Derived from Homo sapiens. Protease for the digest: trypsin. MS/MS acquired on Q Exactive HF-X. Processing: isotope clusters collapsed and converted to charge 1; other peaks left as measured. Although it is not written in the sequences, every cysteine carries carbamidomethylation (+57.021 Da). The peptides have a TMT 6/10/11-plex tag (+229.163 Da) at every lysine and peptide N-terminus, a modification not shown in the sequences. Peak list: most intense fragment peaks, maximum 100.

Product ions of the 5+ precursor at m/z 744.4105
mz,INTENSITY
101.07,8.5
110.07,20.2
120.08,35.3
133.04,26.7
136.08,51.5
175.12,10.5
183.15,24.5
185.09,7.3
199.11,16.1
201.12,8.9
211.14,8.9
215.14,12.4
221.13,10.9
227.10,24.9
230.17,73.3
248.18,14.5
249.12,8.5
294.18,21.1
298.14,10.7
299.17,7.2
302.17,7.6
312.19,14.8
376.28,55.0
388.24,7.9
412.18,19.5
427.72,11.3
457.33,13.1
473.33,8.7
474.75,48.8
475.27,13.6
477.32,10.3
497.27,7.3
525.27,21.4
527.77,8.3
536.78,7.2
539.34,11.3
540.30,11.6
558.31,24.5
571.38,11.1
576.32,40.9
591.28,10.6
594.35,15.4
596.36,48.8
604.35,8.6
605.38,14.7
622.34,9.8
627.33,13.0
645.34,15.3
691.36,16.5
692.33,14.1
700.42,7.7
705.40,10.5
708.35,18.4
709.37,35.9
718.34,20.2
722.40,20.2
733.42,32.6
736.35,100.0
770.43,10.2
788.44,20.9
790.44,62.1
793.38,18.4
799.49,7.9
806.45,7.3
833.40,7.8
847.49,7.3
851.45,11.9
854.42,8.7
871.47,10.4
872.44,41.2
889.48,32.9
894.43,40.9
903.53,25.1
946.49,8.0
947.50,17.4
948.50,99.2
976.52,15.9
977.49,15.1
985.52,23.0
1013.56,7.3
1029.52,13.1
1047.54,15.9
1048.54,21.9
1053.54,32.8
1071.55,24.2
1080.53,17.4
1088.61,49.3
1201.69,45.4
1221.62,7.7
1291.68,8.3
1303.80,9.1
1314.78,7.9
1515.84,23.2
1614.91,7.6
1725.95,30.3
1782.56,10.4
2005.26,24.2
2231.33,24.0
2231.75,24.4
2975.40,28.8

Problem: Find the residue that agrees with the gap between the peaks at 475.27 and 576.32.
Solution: It works out to 101.05, which fits threonine (T) (residue mass 101.05).

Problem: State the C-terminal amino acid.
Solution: K, lysine.

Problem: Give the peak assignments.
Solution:
376.28 → y1
539.34 → y2
596.36 → y3
733.42 → y4
790.44 → y5
903.53 → y6
1088.61 → y8
1201.69 → y9
1314.78 → y10
1725.95 → y14
388.24 → b2
475.27 → b3
576.32 → b4
736.35 → b5
833.40 → b6
946.49 → b7
1047.54 → b8
558.31 → b4-H2O
718.34 → b5-H2O
1029.52 → b8-H2O
708.35 → a5
294.18 → PLT-H2O internal
298.14 → PEA internal
299.17 → ANI internal
312.19 → PLT internal
412.18 → PEAN internal
525.27 → PEANI internal
571.38 → NVK internal
700.42 → ENVK internal
101.07 → imm(Q)
110.07 → imm(H)
120.08 → imm(F)
133.04 → imm(C(cam))
136.08 → imm(Y)
230.17 → cleaved tag

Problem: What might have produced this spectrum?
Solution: ASSTCPLTFENVKVPEANILGQIGHGYK
Reliability: almost certain